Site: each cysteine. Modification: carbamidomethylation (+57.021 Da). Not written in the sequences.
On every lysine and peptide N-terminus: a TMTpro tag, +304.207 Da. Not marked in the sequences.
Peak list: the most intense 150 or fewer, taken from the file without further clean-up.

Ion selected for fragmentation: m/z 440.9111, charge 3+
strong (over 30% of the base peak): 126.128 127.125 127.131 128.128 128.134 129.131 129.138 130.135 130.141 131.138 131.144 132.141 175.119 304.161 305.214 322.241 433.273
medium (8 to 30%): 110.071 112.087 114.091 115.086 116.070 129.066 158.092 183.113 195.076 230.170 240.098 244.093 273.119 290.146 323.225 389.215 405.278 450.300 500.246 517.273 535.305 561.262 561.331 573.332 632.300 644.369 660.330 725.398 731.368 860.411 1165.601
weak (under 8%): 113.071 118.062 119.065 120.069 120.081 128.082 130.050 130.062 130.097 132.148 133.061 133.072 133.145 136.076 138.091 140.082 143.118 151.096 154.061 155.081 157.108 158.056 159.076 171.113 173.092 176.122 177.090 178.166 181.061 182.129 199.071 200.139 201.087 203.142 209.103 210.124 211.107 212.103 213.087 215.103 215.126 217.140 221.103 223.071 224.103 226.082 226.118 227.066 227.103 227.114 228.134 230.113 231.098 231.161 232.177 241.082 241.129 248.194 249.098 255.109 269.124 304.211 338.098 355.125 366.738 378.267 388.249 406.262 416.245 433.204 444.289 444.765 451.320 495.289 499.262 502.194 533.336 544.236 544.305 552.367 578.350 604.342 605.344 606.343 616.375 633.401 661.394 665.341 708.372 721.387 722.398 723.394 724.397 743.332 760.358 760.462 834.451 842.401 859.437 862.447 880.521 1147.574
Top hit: REAVQEER
Certainty: 99%
PTMs: only the fixed ones; Molecular formula: C48[13C]7H94N16[15N]2O19; Calculated monoisotopic mass: 1319.7118 Da; Precursor mass error: -0.3 ppm; Intensity explained: 61%; Backbone bonds with an ion: 7 of 7; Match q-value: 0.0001
Peak labels: 175.119 y1+, 304.161 y2+, 433.204 y3+, 561.262 y4+, 660.330 y5+, 731.368 y6+, 860.411 y7+, 231.161 b1++, 661.394 b3+, 760.462 b4+, 444.765 b5++, 157.108 y1-H2O+, 158.092 y1-NH3+, 544.236 y4-NH3+, 842.401 y7-H2O+, 573.332 b2-NH3+, 644.369 b3-NH3+, 633.401 a3+, 112.087 Imm-R-NH3, 305.214 intact tag, 126.128 tag reporter, 127.125 tag reporter, 127.131 tag reporter, 128.128 tag reporter, 128.134 tag reporter, 129.131 tag reporter, 129.138 tag reporter, 130.135 tag reporter, 130.141 tag reporter, 131.138 tag reporter, 131.144 tag reporter, 132.141 tag reporter, 132.148 tag reporter, 133.145 tag reporter, 176.122 y1+ isotope

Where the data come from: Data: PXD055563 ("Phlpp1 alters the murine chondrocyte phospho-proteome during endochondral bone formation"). The analysed material came from Mus musculus. Conditions of this sample: material: chondrocytes; extract: total protein (unenriched); fraction: 08. Protease used: trypsin. Instrument for these spectra: Orbitrap Fusion Lumos.